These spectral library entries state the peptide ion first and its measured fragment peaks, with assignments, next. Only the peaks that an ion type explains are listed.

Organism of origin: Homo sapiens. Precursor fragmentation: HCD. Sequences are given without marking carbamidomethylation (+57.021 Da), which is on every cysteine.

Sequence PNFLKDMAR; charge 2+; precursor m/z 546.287
120.081  280 "immonium F";
175.119  310 "y1";
184.108  173 "a2";
195.077  27 "b2-NH3";
212.103  999 "b2";
234.124  132 "NF-CO internal";
246.157  38 "y2";
262.118  112 "NF internal";
331.177  44 "a3";
359.171  630 "b3";
377.196  510 "y3";
440.738  230 "y7++";
489.251  115 "y8-NH3++";
492.224  556 "y4";
497.761  367 "y8++";
537.280  45 "precursor-H2O++";
537.776  253 "precursor-NH3++";
620.317  904 "y5";
716.380  47 "y6-NH3";
733.401  762 "y6";
880.471  874 "y7";
977.482  173 "y8-NH3";
994.512  455 "y8"
Confidence in the match: 99%

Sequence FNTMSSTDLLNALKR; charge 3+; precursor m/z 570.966
104.053  65 "immonium M";
120.081  999 "immonium F";
175.119  233 "y1";
199.180  70 "LL-CO internal";
216.097  49 "NT internal";
227.175  47 "LL internal";
242.186  43 "LK internal";
245.092  75 "b2-NH3";
262.119  123 "b2";
345.155  47 "b3-H2O";
363.166  53 "b3";
416.296  39 "y3";
487.334  67 "y4";
565.829  60 "y10++";
584.353  40 "y5-NH3";
601.379  249 "y5";
609.348  97 "y11++";
714.464  161 "y6";
827.541  65 "y7";
942.574  96 "y8";
1043.618  53 "y9";
1130.656  48 "y10";
1217.688  143 "y11"
Confidence in the match: 99%

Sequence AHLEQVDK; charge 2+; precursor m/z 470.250
72.082  175 "immonium V";
84.045  103 "immonium E-H2O";
84.081  340 "immonium K-NH3";
86.097  266 "immonium L/I";
88.040  50 "immonium D";
101.072  101 "immonium Q";
102.055  88 "immonium E";
110.072  775 "immonium H";
129.103  470 "y1-H2O";
130.087  179 "y1-NH3";
147.113  392 "y1";
181.109  234 "a2";
209.104  999 "b2";
223.156  63 "HL-CO internal";
226.120  49 "b4++";
251.150  89 "HL internal";
262.140  212 "y2";
322.188  219 "b3";
361.207  77 "y3";
371.193  123 "LEQ internal";
434.730  650 "y7++";
451.231  79 "b4";
461.246  82 "precursor-H2O++";
489.269  72 "y4";
579.290  127 "b5";
618.309  256 "y5";
678.362  65 "b6";
731.393  811 "y6";
793.383  113 "b7"
Confidence in the match: 99%

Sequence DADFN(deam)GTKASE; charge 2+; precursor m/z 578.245
102.055  92 "immonium E";
120.081  373 "immonium F";
130.050  56 "y1-H2O";
148.061  225 "y1";
159.076  681 "a2";
187.071  764 "b2";
217.082  50 "y2-H2O";
263.104  54 "DF internal";
284.085  55 "b3-H2O";
302.098  929 "b3";
421.175  52 "FN(deam)GT internal";
434.223  73 "y4";
535.276  74 "y5";
592.289  154 "y6";
689.308  160 "y7-H2O";
707.318  999 "y7";
854.389  488 "y8";
921.393  51 "b9";
969.411  218 "y9"
Confidence in the match: 99%

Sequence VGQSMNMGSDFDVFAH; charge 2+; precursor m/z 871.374
101.072  458 "immonium Q";
110.072  186 "immonium H";
120.082  250 "immonium F";
156.078  984 "y1";
186.089  137 "GQ internal";
227.115  573 "y2";
285.156  439 "b3";
374.184  253 "y3";
600.250  171 "b6-NH3";
994.436  999 "y9";
1125.466  391 "y10";
1239.498  429 "y11";
1240.505  468 "y11 iso1";
1370.537  211 "y12";
1457.570  201 "y13"
Confidence in the match: 99%